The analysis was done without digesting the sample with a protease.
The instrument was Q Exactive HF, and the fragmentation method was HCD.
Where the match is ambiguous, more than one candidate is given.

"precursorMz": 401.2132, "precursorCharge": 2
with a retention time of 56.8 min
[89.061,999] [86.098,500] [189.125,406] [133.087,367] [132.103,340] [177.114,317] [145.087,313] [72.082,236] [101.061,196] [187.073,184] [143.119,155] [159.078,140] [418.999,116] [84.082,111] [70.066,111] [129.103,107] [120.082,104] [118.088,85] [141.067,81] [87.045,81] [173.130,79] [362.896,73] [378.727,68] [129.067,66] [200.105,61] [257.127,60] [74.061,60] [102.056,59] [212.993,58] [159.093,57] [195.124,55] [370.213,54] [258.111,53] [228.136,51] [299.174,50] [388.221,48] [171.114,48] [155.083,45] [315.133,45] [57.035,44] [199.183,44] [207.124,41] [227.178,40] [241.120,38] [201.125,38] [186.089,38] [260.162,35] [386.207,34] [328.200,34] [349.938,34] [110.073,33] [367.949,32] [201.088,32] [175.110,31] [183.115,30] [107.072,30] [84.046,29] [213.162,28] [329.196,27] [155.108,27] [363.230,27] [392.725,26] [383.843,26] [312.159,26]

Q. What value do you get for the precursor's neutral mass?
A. The value is 800.412 Da, the product of (m/z − 1.00728) and 2.

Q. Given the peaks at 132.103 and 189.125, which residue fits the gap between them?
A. The distance between the peaks is 57.022, which fits the residue mass of glycine (G), 57.021.

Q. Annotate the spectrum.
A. y1 +L (132.103), y2 +G (189.125), y3 +A (260.162), y5 +AG (388.221), b2 +GE (187.073), b3 +A (258.111), b4 +G (315.133), y2-18 (171.114), y4-18 (299.174), a2 (159.078), internal-GAG (186.089), internal-AGA (200.105), internal-AGV (228.136), internal-AGAG (257.127), V immonium (72.082), E-18 immonium (84.046), L/I immonium (86.098), E immonium (102.056)

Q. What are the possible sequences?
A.
1) GEAGVAGAGL (0.99)

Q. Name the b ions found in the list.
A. b2, b3 and b4.